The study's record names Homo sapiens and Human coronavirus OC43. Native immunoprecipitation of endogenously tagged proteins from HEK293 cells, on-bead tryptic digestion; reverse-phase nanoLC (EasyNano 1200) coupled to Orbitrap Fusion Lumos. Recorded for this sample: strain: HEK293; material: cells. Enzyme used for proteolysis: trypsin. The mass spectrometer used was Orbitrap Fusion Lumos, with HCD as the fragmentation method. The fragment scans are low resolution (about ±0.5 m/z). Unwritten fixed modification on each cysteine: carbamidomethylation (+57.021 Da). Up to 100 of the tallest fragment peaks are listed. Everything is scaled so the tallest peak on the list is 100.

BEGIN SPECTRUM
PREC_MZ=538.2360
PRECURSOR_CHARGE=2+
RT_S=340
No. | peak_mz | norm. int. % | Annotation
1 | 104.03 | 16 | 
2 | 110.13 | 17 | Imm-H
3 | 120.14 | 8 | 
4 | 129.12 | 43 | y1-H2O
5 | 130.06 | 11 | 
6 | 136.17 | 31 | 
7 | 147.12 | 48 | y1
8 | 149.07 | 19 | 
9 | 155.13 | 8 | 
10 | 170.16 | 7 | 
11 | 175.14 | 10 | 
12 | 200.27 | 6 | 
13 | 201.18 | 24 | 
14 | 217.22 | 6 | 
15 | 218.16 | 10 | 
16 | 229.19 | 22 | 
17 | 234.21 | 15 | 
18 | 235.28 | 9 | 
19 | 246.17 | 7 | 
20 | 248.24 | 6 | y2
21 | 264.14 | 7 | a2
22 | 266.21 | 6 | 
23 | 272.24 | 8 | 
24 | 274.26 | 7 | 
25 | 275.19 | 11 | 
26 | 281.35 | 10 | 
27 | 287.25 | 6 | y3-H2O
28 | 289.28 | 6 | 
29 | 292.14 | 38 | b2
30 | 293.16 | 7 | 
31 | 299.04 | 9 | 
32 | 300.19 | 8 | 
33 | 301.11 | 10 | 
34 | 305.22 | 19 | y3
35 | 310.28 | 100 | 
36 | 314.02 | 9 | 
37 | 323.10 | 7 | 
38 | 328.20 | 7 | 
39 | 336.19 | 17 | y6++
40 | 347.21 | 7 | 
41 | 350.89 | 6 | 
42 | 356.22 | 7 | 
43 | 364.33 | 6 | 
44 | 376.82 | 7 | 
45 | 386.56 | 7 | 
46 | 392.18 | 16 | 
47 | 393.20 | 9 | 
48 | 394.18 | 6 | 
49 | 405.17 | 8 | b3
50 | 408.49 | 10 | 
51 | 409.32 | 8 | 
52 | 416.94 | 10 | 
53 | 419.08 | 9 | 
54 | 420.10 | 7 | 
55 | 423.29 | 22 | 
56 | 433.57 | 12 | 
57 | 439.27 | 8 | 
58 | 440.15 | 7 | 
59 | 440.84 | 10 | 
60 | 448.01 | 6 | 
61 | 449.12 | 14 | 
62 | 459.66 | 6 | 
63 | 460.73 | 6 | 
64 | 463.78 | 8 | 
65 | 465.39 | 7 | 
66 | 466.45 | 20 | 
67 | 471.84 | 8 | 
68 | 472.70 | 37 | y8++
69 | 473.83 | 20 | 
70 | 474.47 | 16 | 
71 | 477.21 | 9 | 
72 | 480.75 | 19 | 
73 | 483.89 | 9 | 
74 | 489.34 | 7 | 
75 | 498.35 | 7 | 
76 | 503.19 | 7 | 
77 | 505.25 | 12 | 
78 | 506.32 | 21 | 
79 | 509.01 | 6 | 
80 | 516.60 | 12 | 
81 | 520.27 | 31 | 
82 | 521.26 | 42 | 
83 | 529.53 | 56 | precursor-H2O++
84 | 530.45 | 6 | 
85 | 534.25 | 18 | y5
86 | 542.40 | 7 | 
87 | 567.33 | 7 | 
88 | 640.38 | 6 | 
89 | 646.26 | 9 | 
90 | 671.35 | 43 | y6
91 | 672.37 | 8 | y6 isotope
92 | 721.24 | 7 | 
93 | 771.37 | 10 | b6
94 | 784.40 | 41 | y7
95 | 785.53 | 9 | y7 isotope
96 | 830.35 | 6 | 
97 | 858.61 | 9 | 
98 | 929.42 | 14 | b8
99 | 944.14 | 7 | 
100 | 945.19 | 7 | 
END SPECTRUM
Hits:
* MCIHNDGTK - 99%
Modified residues: only the fixed ones | Molecular formula: C42H70N14O15S2 | Source protein: Volume-regulated anion channel subunit LRRC8C (LRRC8C, Q8TDW0) | Residues: 570-578 | Species: Homo sapiens | Measured neutral mass: 1074.457 Da | Order not shown by the fragments: N5-D6